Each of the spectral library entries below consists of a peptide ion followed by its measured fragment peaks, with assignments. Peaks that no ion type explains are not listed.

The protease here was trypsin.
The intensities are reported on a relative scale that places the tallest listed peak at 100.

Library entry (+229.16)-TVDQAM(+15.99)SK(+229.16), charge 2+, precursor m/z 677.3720
230.170 8 whole tag
331.217 4 b1
430.284 3 b2
463.304 3 y2
517.312 3 a3
545.309 12 b3
610.351 3 y3
645.376 100 a4
668.365 5 p-H2O++
673.371 3 b4
744.412 3 b5
745.438 8 y5-CH4SO
809.434 3 y5
860.464 4 y6-CH4SO
924.469 4 y6
Probability: 99%